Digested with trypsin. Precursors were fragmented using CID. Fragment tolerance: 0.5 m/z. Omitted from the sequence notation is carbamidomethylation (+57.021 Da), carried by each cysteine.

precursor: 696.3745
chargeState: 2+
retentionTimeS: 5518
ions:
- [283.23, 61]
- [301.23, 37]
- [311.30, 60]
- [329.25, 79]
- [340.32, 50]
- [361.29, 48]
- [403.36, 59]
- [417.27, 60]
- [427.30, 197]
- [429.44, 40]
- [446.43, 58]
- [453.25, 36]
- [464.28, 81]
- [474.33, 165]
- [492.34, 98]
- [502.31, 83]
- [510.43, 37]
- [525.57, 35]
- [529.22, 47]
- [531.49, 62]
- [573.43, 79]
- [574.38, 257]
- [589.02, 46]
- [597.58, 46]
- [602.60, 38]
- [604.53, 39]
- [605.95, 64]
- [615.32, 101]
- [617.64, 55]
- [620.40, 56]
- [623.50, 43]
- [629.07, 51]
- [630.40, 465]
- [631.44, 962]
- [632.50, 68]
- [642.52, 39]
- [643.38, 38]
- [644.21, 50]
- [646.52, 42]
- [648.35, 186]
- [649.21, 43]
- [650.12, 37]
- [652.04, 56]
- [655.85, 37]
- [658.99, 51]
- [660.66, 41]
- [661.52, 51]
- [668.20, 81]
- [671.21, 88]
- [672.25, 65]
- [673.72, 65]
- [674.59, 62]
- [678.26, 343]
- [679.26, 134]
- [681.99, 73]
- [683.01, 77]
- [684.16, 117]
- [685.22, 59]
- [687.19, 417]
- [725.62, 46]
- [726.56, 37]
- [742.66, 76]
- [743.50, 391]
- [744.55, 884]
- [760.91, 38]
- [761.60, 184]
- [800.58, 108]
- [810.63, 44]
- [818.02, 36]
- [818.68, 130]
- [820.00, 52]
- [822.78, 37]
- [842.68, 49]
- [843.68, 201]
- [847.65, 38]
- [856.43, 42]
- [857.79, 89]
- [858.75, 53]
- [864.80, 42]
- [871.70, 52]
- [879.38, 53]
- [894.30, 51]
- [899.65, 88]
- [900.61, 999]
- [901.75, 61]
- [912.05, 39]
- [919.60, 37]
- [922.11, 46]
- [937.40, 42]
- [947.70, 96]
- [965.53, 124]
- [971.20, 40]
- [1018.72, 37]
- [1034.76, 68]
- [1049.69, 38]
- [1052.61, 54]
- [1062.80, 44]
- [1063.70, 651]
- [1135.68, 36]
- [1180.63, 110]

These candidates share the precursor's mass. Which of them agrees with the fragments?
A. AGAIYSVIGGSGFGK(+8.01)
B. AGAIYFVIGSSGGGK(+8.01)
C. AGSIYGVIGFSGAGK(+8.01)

C
Counting the matched b and y ions gives 4 for A, 4 for B and 19 for C.

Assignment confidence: near certain
Fragment assignments:
y3	283.23
y4	340.32
y5	427.30
y6	574.38
y7	631.44
y8	744.55
y9	843.68
y10	900.61
y11	1063.70
b4	329.25
b5	492.34
b7	648.35
b8	761.60
b9	818.68
b10	965.53
b11	1052.61
b13	1180.63
b4-18	311.30
b5-18	474.33
b7-18	630.40
b8-18	743.50
b9-18	800.58
a5	464.28
precursor-18(2+)	687.19
b7 13C	649.21
y10 13C	901.75